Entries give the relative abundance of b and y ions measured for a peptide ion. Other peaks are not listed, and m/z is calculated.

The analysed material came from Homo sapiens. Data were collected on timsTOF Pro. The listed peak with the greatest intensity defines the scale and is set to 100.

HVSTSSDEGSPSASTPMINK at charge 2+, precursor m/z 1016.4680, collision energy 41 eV
237.135 26 b2
374.240 100 y3
512.246 94 b5
602.333 62 y5
703.381 12 y6
843.348 44 b8
987.401 12 b10
1045.535 29 y10
1189.588 11 y12
1430.603 33 b15

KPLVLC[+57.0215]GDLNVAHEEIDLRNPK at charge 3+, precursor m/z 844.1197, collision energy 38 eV
226.155 100 b2
244.166 51 y2
339.239 41 b3
358.208 86 y3
438.307 37 b4
551.392 48 b5
555.802 13 b10(2+)
625.828 32 y10(2+)
627.394 25 y5
709.385 30 b13(2+)
711.422 51 b6
742.421 52 y6
768.444 27 b7
773.906 35 b14(2+)
838.427 61 b15(2+)
883.471 97 b8
952.483 56 b17(2+)
1047.026 34 y18(2+)
1153.102 27 y20(2+)
1280.703 15 b12

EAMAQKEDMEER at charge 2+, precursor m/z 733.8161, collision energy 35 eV
201.087 88 b2
304.162 61 y2
332.127 54 b3
403.165 62 b4
433.204 96 y3
531.223 50 b5
564.245 92 y4
659.318 14 b6
679.272 100 y5
788.361 81 b7
808.314 69 y6
903.388 15 b8
936.409 66 y7
1034.428 31 b9
1064.468 36 y8
1135.505 30 y9

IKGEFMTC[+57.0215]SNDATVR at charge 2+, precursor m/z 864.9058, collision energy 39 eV
242.186 50 b2
375.235 37 y3
428.250 100 b4
446.272 60 y4
561.299 81 y5
575.319 29 b5
675.342 50 y6
706.359 79 b6
762.374 54 y7
807.407 56 b7
922.405 30 y8
967.438 26 b8
1023.452 35 y9
1154.493 32 y10
1168.513 12 b10
1301.561 60 y11
1487.625 13 y13

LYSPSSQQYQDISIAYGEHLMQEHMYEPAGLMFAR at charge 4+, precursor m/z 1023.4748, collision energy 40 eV
246.156 87 y2
277.155 100 b2
364.187 74 b3
431.734 11 y8(2+)
461.239 46 b4
524.265 26 y4
635.304 29 b6
637.349 42 y5
694.370 51 y6
711.836 76 y12(2+)
763.362 42 b7
765.408 26 y7
862.460 59 y8
891.421 43 b8
991.503 54 y9
1030.979 11 y17(2+)
1054.484 52 b9
1095.500 23 y18(2+)
1124.011 11 y19(2+)
1182.543 57 b10
1205.542 12 y20(2+)
1206.562 13 b21(2+)
1241.061 47 y21(2+)
1297.603 39 y22(2+)
1341.119 53 y23(2+)
1403.642 43 b24(2+)
1455.175 23 y25(2+)
1610.770 11 b14

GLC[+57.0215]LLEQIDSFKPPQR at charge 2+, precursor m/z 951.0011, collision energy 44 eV
331.143 35 b3
444.228 62 b4
497.283 100 y4
557.312 8 b5
625.378 41 y5
686.354 9 b6
772.446 9 y6
814.413 17 b7
927.497 30 b8
974.505 41 y8
1042.524 34 b9
1215.648 22 y10
1344.691 47 y11
1501.772 9 b13